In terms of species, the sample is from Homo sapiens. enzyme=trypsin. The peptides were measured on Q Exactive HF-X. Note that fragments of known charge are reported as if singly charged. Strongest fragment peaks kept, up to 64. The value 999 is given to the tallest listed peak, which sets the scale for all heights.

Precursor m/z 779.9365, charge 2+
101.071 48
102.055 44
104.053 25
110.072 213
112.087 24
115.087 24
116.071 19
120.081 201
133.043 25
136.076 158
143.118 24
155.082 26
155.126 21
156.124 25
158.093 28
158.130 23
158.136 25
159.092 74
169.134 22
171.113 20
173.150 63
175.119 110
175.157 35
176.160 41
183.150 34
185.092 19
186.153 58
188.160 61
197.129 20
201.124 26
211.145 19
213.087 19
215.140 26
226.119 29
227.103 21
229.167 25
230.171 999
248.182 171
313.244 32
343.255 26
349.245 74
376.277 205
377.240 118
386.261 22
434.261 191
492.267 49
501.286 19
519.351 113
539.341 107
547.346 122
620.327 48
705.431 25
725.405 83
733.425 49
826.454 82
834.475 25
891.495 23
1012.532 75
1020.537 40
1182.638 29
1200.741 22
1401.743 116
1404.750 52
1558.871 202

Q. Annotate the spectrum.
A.
102.06 imm E
120.08 imm F
136.08 imm Y
159.09 imm W
230.17 whole tag
349.25 a1
376.28 y1
377.24 b1
434.26 b2
519.35 a3
539.34 y2
547.35 b3
705.43 a4
725.41 y4
733.43 b4
826.45 y5
834.48 b5
891.50 b6
1012.53 y6
1020.54 b7
1182.64 y8
1558.87 parent

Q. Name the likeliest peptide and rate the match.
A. [TMT6plex]-FGIWTGEYK[TMT6plex], 0.99

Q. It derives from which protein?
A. Zinc finger CCHC domain-containing protein 3 (ZCCHC3, Q9NUD5), residues 290 to 298.

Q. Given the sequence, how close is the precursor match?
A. By calculation the m/z is 779.9371, which means an error of -0.8 ppm.

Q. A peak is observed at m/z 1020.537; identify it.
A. What appears at m/z 1020.537 is b7, namely the first 7 residues (FGIWTGE), charge 1+.

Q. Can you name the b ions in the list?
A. b1, b2, b3, b4, b5, b6 and b7.